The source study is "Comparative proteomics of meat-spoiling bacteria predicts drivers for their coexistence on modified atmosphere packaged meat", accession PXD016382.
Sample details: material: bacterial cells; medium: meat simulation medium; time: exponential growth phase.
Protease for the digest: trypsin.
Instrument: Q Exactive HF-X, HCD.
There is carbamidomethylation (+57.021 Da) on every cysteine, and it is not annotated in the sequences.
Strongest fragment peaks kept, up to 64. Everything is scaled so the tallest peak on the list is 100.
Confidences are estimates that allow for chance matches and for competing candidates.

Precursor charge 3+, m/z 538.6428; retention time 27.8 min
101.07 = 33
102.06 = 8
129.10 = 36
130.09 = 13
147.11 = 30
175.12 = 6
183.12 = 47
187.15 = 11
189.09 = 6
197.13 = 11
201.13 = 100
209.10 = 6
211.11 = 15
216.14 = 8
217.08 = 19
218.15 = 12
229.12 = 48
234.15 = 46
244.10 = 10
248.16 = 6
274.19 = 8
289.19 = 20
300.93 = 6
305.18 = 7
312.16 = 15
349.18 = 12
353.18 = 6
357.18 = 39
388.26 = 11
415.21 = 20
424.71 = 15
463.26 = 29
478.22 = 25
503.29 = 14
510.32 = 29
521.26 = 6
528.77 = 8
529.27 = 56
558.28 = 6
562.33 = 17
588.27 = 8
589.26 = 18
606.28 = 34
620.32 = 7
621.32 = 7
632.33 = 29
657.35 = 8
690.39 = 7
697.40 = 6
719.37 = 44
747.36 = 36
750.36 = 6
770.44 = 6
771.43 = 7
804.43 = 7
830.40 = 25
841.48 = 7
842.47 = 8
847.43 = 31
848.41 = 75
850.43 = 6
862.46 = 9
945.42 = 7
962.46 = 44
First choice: KKPVEDLNQVSQTK
Probability correct: 90%
Intensity explained: 15%
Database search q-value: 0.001
From protein: Sigma-70 family RNA polymerase sigma factor (RAK27_06985, A0AAW9JP41)
Location: 88-101
Observed mass: 1612.907 Da
Identified fragments:
imm Q: 101.07
imm E: 102.06
b2^2: 129.10
y1-17: 130.09
y1: 147.11
y2: 248.16
y4: 463.26
y5: 562.33
y6: 690.39
b6: 697.40
y7: 804.43
Likely co-fragmented peptide: LDQLQEDSK [z=2] - b2 229.12, y2 234.15, y3 349.18, b3 357.18, y4 478.22, y5 606.28, y6 719.37, y7 847.43, y8 962.46